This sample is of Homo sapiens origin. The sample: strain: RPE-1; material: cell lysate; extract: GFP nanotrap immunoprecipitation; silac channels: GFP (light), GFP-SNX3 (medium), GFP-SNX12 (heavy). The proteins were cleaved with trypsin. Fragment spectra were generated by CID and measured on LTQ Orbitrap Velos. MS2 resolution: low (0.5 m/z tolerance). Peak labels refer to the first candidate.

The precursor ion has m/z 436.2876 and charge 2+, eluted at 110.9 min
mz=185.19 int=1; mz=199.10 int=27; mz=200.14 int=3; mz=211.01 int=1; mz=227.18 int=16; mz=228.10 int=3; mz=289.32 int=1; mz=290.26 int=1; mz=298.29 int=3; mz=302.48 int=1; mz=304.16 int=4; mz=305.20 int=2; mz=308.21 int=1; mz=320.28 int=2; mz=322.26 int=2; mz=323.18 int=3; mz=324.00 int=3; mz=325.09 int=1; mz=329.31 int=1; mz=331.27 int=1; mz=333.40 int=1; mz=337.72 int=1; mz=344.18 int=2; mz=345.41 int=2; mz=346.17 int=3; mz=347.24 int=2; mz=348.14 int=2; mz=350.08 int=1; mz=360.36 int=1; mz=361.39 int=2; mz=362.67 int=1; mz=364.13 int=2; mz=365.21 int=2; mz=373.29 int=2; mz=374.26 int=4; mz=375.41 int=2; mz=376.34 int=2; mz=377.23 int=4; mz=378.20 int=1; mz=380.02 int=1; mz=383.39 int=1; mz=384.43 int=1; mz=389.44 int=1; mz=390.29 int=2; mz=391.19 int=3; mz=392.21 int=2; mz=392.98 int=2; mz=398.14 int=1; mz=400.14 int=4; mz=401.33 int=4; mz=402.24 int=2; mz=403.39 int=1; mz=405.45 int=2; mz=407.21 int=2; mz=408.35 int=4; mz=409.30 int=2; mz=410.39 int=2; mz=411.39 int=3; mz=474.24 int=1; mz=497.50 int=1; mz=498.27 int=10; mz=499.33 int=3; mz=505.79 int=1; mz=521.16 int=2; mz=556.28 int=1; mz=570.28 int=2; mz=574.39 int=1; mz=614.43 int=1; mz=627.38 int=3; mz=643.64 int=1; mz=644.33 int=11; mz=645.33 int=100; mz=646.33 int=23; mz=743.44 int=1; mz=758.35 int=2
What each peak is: a2 = 199.10; b2 = 227.18; y2 = 298.29; y5 2+ = 323.18; a3 = 346.17; b3 = 374.26; y3 = 411.39; y4 = 498.27; y4 iso1 = 499.33; y5-H2O = 627.38; y5 = 645.33; y5 iso1 = 646.33
Best hit: LIFSLLR[Label:13C(6)15N(4)] (confident, 99%)
Modifications: a heavy SILAC label on R7
Chemical formula: C36[13C]6H72N6[15N]4O9
Explained intensity: 62%
Cleavages seen: 4 of 6
Precursor neutral mass: 870.561 Da